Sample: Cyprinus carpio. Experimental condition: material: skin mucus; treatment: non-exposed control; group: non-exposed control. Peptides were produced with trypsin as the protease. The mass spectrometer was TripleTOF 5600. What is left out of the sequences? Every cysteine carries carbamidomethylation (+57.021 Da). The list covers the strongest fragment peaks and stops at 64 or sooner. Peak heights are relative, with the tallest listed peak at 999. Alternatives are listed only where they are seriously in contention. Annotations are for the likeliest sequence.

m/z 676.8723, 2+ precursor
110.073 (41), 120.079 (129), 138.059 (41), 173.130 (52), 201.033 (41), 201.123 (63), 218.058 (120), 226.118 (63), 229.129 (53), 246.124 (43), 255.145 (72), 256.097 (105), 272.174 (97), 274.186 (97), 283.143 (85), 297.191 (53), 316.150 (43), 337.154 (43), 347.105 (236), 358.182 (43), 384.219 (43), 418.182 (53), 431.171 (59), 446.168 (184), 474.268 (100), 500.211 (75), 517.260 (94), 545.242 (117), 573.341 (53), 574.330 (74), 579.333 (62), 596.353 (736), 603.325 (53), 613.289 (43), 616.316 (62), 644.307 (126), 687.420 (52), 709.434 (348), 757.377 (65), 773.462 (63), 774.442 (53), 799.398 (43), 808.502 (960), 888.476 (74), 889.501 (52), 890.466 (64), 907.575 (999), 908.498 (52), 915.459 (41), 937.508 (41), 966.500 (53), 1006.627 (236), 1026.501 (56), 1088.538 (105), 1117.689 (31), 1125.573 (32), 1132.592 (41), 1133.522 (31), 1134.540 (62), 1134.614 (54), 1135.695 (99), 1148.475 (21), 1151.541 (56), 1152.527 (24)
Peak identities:
y2 +PR	272.174
y6	596.353
y7 +I	709.434
y8 +V	808.502
y9 +V	907.575
y10 +V	1006.627
y11 +E	1135.695
b2 +GC	218.058
b3 +E	347.105
b4 +V	446.168
b5 +V	545.242
b6 +V	644.307
b7 +I	757.377
y2-NH3	255.145
y6-NH3	579.333
y11-H2O	1117.689
a6	616.316
internal PAG	226.118
First choice: GCEVVVIPAGVPR (99%)
Modified residues: only the fixed ones
Elemental formula: C59H101N17O17S
Calculated mass: 1351.7282 Da
Error: +1.4 ppm
Explained intensity: 64%
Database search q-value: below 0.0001
Residues the ladder does not order: G1-C2, P8-V11, P12-R13